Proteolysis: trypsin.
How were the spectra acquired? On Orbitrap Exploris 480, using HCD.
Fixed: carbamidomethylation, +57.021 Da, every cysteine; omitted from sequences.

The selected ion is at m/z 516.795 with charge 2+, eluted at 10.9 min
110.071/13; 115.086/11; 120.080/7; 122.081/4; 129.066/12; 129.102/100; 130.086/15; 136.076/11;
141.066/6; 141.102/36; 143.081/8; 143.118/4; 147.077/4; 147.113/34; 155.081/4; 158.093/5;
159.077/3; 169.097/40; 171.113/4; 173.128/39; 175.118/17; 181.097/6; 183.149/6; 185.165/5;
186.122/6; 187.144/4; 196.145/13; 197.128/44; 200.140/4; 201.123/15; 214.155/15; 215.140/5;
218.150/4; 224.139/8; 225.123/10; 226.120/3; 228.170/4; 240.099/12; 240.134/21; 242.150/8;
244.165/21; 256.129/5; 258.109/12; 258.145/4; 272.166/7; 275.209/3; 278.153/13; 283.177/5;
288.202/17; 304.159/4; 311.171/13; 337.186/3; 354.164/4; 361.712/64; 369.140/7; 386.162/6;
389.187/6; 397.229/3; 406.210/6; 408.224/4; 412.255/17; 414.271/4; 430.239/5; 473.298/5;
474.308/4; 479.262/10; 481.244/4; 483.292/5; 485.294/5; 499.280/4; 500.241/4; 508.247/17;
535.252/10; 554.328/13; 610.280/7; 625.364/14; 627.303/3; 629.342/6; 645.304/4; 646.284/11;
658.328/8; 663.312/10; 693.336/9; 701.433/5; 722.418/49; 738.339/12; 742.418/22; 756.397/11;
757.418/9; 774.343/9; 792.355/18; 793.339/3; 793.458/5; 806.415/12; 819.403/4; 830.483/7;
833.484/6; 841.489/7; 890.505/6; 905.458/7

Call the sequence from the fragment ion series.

The neutral mass is 1031.575 Da for the 2+ precursor at m/z 516.795.

From a start of water plus a proton (19.018), the y ions read from the C-terminal end:
y1 147.113: +128.095 = K
y2 244.165: +97.052 = P
y4 412.255: +168.090 = a gap that fits A + P (order open)
y5 483.292: +71.037 = A
y6 554.328: +71.036 = A
y7 625.364: +71.036 = A
y8 722.418: +97.054 = P
y9 793.458: +71.040 = A
y10 890.505: +97.047 = P
The whole peptide (MH+) lies 142.08 above the last y ion, matching tentatively A + A

b series from the N-terminal end, starting value H+ (1.007):
b2 143.081: +142.074 = tentatively A + A
b3 240.134: +97.053 = P
b4 311.171: +71.037 = A
b5 408.224: +97.053 = P
b6 479.262: +71.038 = A

Sequence with mass gaps: [142.074 Da]PAPAAA[168.090 Da]PK.

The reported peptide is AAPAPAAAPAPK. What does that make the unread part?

142.074 Da is AA, whose residues add up to 142.074.
168.090 Da is PA, whose residues add up to 168.090.
The peptide's calculated mass is 1031.576 Da.

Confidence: very likely, 95%
Fragment ions: y1 147.113; y2 244.165; y4 412.255; y5 483.292; y6 554.328; y7 625.364; y8 722.418; y8(2+) 361.712; y9 793.458; y9(2+) 397.229; y10 890.505; b2 143.081; b3 240.134; b4 311.171; b5 408.224; b6 479.262; y1-H2O 129.102; y1-NH3 130.086; a2 115.086; a4 283.177; internal APAP 337.186
Probably mixed in: QLEQEQMK [z=2] - b2 242.150; y2 278.153; y3 406.210; y4 535.252; y5 663.312; y6 792.355